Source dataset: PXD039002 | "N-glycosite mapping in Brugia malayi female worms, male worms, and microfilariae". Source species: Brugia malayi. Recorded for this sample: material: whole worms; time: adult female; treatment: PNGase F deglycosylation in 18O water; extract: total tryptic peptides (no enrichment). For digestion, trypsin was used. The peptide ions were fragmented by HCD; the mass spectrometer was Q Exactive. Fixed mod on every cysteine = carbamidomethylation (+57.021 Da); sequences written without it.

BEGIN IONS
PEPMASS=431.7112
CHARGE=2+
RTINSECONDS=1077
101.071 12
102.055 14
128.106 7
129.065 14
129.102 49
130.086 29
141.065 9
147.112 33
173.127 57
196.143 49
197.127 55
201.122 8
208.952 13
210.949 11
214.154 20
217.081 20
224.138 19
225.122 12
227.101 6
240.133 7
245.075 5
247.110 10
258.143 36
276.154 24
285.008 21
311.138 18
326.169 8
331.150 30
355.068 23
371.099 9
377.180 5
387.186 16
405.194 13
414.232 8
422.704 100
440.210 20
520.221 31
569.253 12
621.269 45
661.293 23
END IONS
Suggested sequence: QLTDEEK [very strong, 99%]
Modifications: none
Theoretical neutral mass: 861.4080 Da
Precursor error: -0.2 ppm
Matched intensity: 60%
Bonds covered: 5 of 6
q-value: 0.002
Organism: Brugia malayi
Order not shown by the fragments: Q1-L2
Fragment matches: {"a1": 101.071, "imm E": 102.055, "y1-H2O": 129.102, "y1-NH3": 130.086, "y1": 147.112, "a2": 214.154, "int(TD)": 217.081, "b2-H2O": 224.138, "b2-NH3": 225.122, "int(DE)": 245.075, "y2-H2O": 258.143, "y2": 276.154, "y5^2": 311.138, "b3-NH3": 326.169, "y3-H2O": 387.186, "y3": 405.194, "p-H2O^2": 422.704, "b4-H2O": 440.210, "y4": 520.221, "b5-H2O": 569.253, "y5": 621.269}